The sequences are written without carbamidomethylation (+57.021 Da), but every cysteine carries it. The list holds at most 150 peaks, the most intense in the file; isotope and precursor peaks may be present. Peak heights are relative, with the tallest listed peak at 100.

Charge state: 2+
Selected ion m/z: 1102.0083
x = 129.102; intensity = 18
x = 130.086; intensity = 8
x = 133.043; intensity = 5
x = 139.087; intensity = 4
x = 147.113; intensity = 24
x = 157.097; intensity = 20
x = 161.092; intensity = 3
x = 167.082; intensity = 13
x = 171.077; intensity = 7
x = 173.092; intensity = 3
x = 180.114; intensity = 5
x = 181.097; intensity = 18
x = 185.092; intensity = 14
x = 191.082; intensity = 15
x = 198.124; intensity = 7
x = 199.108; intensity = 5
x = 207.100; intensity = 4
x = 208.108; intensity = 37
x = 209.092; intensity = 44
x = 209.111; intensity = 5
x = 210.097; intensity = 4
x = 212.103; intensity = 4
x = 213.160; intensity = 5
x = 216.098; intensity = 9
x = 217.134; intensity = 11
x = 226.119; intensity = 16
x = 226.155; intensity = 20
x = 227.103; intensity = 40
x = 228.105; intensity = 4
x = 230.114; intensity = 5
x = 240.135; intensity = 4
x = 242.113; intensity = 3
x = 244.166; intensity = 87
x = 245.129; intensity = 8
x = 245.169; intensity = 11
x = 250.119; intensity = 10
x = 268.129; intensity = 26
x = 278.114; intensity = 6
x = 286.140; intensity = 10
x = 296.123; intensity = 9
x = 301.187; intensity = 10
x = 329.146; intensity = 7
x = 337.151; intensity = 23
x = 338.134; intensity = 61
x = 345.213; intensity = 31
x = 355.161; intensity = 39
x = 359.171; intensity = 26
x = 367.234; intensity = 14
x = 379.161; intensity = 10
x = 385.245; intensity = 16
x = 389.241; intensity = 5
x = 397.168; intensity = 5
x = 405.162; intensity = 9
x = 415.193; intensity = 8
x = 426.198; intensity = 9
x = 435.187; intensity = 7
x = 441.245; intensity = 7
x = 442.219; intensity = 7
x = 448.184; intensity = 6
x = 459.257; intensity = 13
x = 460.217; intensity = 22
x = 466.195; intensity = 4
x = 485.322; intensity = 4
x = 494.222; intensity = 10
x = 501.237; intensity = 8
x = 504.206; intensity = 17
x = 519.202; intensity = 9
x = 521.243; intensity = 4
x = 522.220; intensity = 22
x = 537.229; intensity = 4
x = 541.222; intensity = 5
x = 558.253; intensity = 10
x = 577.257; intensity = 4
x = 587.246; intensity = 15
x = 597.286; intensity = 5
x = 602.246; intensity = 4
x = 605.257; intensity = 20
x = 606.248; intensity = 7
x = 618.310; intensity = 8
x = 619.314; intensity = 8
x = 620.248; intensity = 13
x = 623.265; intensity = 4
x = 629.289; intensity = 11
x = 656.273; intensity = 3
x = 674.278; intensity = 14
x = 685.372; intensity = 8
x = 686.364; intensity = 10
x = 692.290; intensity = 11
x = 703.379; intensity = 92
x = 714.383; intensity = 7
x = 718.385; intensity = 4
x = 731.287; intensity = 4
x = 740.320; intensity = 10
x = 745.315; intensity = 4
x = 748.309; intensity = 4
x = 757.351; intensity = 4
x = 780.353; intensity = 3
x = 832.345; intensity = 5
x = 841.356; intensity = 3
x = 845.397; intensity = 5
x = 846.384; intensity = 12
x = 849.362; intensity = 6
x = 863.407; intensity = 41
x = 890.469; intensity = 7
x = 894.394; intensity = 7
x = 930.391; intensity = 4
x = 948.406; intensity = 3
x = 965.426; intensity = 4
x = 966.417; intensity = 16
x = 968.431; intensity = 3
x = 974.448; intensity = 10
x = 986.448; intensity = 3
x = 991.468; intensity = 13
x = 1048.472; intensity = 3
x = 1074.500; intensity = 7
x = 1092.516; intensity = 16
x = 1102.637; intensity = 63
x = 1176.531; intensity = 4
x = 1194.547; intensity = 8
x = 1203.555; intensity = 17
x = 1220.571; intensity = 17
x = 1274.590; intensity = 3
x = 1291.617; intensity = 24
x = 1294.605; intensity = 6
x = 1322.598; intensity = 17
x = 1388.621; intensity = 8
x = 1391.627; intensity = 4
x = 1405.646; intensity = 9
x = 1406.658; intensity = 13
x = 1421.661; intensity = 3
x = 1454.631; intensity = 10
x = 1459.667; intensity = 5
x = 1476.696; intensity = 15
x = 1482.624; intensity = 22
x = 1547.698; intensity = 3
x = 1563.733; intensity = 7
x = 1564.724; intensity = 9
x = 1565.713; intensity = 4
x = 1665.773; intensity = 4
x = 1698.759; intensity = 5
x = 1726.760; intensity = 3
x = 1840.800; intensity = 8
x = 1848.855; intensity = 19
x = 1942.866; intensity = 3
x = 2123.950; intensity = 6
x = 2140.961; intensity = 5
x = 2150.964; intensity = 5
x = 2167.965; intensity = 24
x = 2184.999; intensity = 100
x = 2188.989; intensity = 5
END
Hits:
  QPEPSTSANAQTQCPFNTPK (99%)
Matched intensity: 64%
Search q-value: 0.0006
Measured neutral mass: 2202.002 Da
Residues whose order the peaks leave open: Q1-P2, P4-T6, P15-F16
Peak labels: 129.102 y1-H2O | 130.086 y1-NH3 | 133.043 Imm-C(cam) | 147.113 y1 | 157.097 internal PS-CO | 167.082 internal PS-H2O | 181.097 internal TP-H2O | 185.092 internal PS | 198.124 a2 | 199.108 internal TP | 208.108 b2-H2O | 209.092 b2-NH3 | 209.111 b2-H2O isotope | 210.097 b2-NH3 isotope | 212.103 internal QT-H2O | 216.098 internal NT | 217.134 internal PF-CO | 226.119 b2 | 226.155 y2-H2O | 227.103 internal PE | 228.105 internal PE isotope | 230.114 internal QT | 244.166 y2 | 245.129 internal PF | 245.169 y2 isotope | 268.129 internal PST-H2O | 286.140 internal PST | 337.151 b3-H2O | 338.134 b3-NH3 | 345.213 y3 | 355.161 b3 | 359.171 internal PFN | 405.162 internal CPF | 415.193 internal NAQT | 435.187 b4-NH3 | 441.245 y4-H2O | 459.257 y4 | 460.217 internal PFNT | 519.202 internal CPFN | 522.220 b5-NH3 | 558.253 internal PSTSAN | 623.265 b6-NH3 | 685.372 y6-H2O | 703.379 y6 | 780.353 b8-H2O | 845.397 y7-H2O | 846.384 y7-NH3 | 863.407 y7 | 894.394 b9-H2O | 965.426 b10-H2O | 966.417 b10-NH3 | 974.448 y8-NH3 | 991.468 y8 | 1074.500 y9-H2O | 1092.516 y9 | 1194.547 b12-H2O | 1203.555 y10-NH3 | 1220.571 y10 | 1274.590 y11-NH3 | 1291.617 y11 | 1322.598 b13-H2O | 1388.621 y12-NH3 | 1405.646 y12 | 1406.658 y12 isotope | 1459.667 y13-NH3 | 1476.696 y13 | 1482.624 b14-H2O | 1563.733 y14 | 1564.724 y14 isotope | 1726.760 b16-H2O | 1840.800 b17-H2O | 1848.855 y17

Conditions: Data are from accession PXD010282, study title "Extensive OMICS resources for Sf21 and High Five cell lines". Species in the dataset: Spodoptera frugiperda and Trichoplusia ni. The digesting enzyme was trypsin. These are deconvoluted peaks, so an ion of higher charge, the precursor included, can appear at its 1+ m/z.